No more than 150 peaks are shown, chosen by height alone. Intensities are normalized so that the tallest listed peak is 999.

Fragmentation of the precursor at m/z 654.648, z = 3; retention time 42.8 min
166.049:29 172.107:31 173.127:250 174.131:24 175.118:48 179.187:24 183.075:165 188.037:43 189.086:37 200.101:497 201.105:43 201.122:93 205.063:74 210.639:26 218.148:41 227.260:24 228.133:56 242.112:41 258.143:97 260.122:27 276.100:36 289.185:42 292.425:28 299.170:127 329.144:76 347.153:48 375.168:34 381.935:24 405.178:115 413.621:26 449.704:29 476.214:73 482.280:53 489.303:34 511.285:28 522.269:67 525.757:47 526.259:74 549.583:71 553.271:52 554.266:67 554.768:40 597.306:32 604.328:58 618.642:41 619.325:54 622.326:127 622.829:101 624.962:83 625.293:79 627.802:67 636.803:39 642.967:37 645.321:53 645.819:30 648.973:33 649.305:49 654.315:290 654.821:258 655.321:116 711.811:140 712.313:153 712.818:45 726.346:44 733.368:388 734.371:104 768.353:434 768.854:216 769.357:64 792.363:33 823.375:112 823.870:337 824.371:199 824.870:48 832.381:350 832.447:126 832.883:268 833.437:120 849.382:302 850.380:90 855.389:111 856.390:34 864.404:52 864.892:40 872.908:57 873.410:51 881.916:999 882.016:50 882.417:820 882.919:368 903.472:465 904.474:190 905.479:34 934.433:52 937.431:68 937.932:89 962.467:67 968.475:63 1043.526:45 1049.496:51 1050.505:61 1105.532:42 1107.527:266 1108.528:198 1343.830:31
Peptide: AQVQLDSDHLEEDIH[Carbamidomethyl]R (confidence 70%)
Observed mass: 1960.922 Da
Annotation: 172.107: a2, 175.118: y1, 183.075: b2-17, 200.101: b2, 201.105: b2 iso1, 228.133: internal-QV, 299.170: b3, 482.280: y3, 553.271: y8^2, 554.266: b10^2, 554.768: b10^2 iso1, 597.306: y4, 648.973: precursor-17^3, 649.305: precursor-17^3 iso1, 711.811: y11^2, 712.313: y11^2 iso1, 712.818: y11^2 iso2, 726.346: y5, 768.353: y12^2, 768.854: y12^2 iso1, 769.357: y12^2 iso2, 823.375: y13-18^2, 823.870: y13-17^2, 824.371: y13-17^2 iso1, 824.870: y13-17^2 iso2, 832.381: y13^2, 832.883: y13^2 iso1, 855.389: y6, 856.390: y6 iso1, 872.908: y14-18^2, 873.410: y14-18^2 iso1, 881.916: y14^2, 882.417: y14^2 iso1, 882.919: y14^2 iso2, 937.431: y15-17^2, 937.932: y15-17^2 iso1, 968.475: y7, 1105.532: y8, 1107.527: b10, 1108.528: b10 iso1

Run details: The biological material was derived from Homo sapiens. Cleaved with trypsin. MS/MS on Orbitrap Fusion Lumos, fragmentation by HCD.